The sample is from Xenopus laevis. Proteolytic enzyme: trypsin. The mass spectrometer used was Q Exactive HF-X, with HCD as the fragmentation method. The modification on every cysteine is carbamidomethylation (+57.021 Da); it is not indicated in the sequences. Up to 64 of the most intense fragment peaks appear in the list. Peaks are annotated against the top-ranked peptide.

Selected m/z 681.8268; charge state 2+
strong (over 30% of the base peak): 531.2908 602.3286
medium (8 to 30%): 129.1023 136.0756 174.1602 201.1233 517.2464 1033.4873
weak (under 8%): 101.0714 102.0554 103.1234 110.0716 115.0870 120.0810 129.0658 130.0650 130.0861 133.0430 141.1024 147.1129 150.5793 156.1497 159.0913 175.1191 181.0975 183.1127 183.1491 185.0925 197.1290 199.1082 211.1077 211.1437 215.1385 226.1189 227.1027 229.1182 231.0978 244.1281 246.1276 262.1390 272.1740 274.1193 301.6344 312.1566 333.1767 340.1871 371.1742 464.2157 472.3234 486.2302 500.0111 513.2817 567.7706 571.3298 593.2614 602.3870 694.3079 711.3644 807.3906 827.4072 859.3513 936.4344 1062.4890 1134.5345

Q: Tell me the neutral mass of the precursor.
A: Neutral mass = 2 × (m/z − 1.00728) = 1361.639 Da.

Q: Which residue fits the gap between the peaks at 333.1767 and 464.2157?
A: The step is 131.0390; methionine (M) has residue mass 131.0405 and matches it.

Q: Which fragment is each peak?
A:
mz,ion
102.0554,a1
129.1023,y1-H2O
130.0861,y1-NH3
147.1129,y1
201.1233,a2
211.1077,b2-H2O
229.1182,b2
244.1281,y2-H2O
262.1390,y2
312.1566,b3-H2O
333.1767,y3
340.1871,int(PEI)
464.2157,y4
517.2464,y9++
567.7706,y10++
593.2614,y5
694.3079,y6
807.3906,y7
936.4344,y8
1033.4873,y9
1134.5345,y10

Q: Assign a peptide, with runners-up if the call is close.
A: EVTPEITEMADK
ID confidence: confident, 99%

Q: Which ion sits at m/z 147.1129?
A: The ion y1 accounts for m/z 147.1129: the last residue (K), charge 1+.